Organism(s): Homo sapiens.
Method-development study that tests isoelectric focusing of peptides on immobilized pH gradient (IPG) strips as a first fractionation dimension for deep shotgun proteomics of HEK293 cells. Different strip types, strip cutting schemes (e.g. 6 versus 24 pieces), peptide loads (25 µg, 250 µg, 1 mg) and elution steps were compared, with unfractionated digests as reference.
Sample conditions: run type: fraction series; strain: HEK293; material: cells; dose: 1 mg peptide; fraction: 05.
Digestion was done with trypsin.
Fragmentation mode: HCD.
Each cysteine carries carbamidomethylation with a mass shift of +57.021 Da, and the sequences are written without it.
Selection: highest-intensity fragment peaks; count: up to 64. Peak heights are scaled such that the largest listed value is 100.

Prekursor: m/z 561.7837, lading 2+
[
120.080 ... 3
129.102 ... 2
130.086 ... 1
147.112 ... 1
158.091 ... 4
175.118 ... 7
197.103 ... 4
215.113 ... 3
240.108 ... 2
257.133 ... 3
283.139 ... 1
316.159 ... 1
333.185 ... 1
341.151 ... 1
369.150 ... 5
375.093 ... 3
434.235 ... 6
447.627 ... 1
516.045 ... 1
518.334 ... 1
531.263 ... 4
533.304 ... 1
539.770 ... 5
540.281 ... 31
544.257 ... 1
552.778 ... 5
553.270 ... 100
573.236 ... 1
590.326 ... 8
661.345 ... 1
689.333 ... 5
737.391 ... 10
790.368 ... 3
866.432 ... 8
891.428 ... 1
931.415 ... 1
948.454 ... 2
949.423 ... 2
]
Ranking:
1) [Carbamyl]-GREFGVTTGR (99%)
Formula: C46H75N17O16
Theoretical neutral mass: 1121.5578 Da
Explained intensity: 74%
Protein match: Adenylosuccinate synthetase isozyme 2 (ADSS2, P30520)
Protein positions: 325-334
Neutral mass: 1121.553 Da
Order not fixed by the main ion series: G1-R2
Peaks accounted for:
F immonium 120.080
y1-NH3 158.091
y1 175.118
y2-NH3 215.113
b2-NH3 240.108
b2 257.133
y3-NH3 316.159
y3 333.185
b3-NH3 369.150
y4 434.235
y5 533.304
prec-H2O++ 552.778
prec-NH3++ 553.270
b5-NH3 573.236
y6 590.326
b6 689.333
y7 737.391
y8 866.432
b8 891.428
b9-NH3 931.415
b9 948.454